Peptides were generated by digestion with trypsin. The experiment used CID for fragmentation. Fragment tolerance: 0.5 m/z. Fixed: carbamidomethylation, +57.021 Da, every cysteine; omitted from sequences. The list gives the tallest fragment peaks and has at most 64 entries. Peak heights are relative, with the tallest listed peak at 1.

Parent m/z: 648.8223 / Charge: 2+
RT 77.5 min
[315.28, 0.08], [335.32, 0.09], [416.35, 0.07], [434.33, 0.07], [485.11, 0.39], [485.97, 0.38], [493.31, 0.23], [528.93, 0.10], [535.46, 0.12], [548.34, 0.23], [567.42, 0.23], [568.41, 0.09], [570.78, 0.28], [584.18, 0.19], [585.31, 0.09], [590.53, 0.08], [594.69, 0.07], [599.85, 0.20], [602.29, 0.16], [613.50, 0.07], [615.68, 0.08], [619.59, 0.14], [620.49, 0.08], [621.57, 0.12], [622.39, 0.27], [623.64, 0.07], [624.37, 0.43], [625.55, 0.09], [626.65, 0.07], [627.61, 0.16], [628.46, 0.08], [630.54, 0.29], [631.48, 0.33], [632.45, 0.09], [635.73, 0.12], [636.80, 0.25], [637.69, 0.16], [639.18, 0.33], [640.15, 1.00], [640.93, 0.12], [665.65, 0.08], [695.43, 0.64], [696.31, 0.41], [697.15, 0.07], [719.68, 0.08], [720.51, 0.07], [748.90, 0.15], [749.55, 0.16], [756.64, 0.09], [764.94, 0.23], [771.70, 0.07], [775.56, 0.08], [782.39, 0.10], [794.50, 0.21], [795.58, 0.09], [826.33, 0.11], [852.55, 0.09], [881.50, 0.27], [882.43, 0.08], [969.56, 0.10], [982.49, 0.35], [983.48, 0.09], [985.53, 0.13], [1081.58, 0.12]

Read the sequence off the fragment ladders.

Since the precursor at m/z 648.8223 has charge 2+, its neutral mass is 1295.630 Da.

Starting from water plus a proton (19.018), the y series reads from the C-terminus:
y2 335.32: +316.30 = a gap (could be C(+57.02) + R, in either order)
y3 434.33: +99.01 = V
y4 548.34: +114.01 = N
y5 695.43: +147.09 = F
y6 794.50: +99.07 = V
y7 881.50: +87.00 = S
y8 982.49: +100.99 = T
y9 1081.58: +99.09 = V
Intact peptide (MH+) less the final y ion: 215.06 = a gap (could be K/Q + S, or N + T, in either order)

The b ladder begins at 1.007 (a proton) and is read from the N-terminus:
b? 315.28: +314.27 = a gap (could be K/Q + W, in either order)
b? 602.29: +287.01 = a gap (could be M + R, or T + W, in either order)
b? 749.55: +147.26 = F

Reading, N- to C-terminus: <gap 215.06>VTSVFNV<gap 316.30> (unresolved stretches are given as masses).

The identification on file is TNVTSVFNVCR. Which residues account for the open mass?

215.06 Da is TN, whose residues add up to 215.091.
316.30 Da is C[Carbamidomethyl]R, whose residues add up to 316.132.
Total: 1295.629 Da calculated, 1295.630 Da from the precursor.

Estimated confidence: 0.99
Fragment ions:
ion	m/z
y2 +CR	335.32
y3 +V	434.33
y4 +N	548.34
y5 +F	695.43
y6 +V	794.50
y7 +S	881.50
y8 +T	982.49
y9 +V	1081.58
b3 +TNV	315.28
b6 +TSV	602.29
b7 +F	749.55
precursor-H2O^2+	640.15
y6 isotope	795.58
y7 isotope	882.43
y8 isotope	983.48